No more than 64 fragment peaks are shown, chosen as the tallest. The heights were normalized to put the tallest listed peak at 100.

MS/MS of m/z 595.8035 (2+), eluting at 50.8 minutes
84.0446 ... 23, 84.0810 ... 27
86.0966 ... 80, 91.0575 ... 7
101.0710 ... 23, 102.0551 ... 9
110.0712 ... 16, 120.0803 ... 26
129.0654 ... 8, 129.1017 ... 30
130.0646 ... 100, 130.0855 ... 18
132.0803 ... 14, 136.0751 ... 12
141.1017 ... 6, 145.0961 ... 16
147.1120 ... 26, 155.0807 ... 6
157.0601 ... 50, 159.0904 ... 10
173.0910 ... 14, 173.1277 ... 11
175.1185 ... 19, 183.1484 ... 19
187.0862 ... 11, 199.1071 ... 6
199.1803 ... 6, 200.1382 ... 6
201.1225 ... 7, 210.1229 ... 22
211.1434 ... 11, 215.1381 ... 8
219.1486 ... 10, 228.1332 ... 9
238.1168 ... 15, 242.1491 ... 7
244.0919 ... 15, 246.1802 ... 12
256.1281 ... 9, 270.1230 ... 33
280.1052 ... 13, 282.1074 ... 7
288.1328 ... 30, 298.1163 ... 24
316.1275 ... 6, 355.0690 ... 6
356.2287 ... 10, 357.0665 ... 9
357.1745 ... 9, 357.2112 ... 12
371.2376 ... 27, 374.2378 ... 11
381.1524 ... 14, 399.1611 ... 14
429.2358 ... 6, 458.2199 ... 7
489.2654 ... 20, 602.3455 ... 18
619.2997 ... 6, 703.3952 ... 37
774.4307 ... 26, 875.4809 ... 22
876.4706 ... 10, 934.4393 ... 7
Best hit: EWTATLDQVK 99%
Modified residues: none | Molecular formula: C53H83N13O18 | Monoisotopic mass: 1189.5979 Da | Share of listed intensity explained: 46% | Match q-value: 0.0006 | Species: Nitrospira moscoviensis | Neutral mass: 1189.592 Da
Matched peaks:
84.0446 ... 23 "E-H2O immonium", 84.0810 ... 27 "K-NH3 immonium"
86.0966 ... 80 "L/I immonium", 91.0575 ... 7 "?"
101.0710 ... 23 "Q immonium", 102.0551 ... 9 "a1"
110.0712 ... 16 "?", 120.0803 ... 26 "?"
129.0654 ... 8 "?", 129.1017 ... 30 "y1-H2O"
130.0646 ... 100 "?", 130.0855 ... 18 "y1-NH3"
132.0803 ... 14 "?", 136.0751 ... 12 "?"
141.1017 ... 6 "?", 145.0961 ... 16 "?"
147.1120 ... 26 "y1", 155.0807 ... 6 "?"
157.0601 ... 50 "?", 159.0904 ... 10 "W immonium"
173.0910 ... 14 "?", 173.1277 ... 11 "?"
175.1185 ... 19 "?", 183.1484 ... 19 "?"
187.0862 ... 11 "?", 199.1071 ... 6 "?"
199.1803 ... 6 "?", 200.1382 ... 6 "?"
201.1225 ... 7 "?", 210.1229 ... 22 "?"
211.1434 ... 11 "?", 215.1381 ... 8 "?"
219.1486 ... 10 "?", 228.1332 ... 9 "?"
238.1168 ... 15 "?", 242.1491 ... 7 "?"
244.0919 ... 15 "?", 246.1802 ... 12 "y2"
256.1281 ... 9 "?", 270.1230 ... 33 "?"
280.1052 ... 13 "?", 282.1074 ... 7 "?"
288.1328 ... 30 "a2", 298.1163 ... 24 "b2-H2O"
316.1275 ... 6 "b2", 355.0690 ... 6 "?"
356.2287 ... 10 "y3-H2O", 357.0665 ... 9 "?"
357.1745 ... 9 "internal-LDQ", 357.2112 ... 12 "y3-NH3"
371.2376 ... 27 "?", 374.2378 ... 11 "y3"
381.1524 ... 14 "?", 399.1611 ... 14 "b3-H2O"
429.2358 ... 6 "y8-H2O++", 458.2199 ... 7 "internal-TLDQ"
489.2654 ... 20 "y4", 602.3455 ... 18 "y5"
619.2997 ... 6 "?", 703.3952 ... 37 "y6"
774.4307 ... 26 "y7", 875.4809 ... 22 "y8"
876.4706 ... 10 "?", 934.4393 ... 7 "?"

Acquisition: The sample was taken from Nitrospira moscoviensis. Experimental condition: run type: fraction series; strain: M-1; genome: NZ_CP011801.1; material: cells; medium: NOB mineral salts medium with nitrite; setting: membrane bioreactor, steady state; extract: soluble protein fraction, high pH reversed-phase fractionated; fraction: high pH fraction 3. The protease here was trypsin. Data were collected on Q Exactive.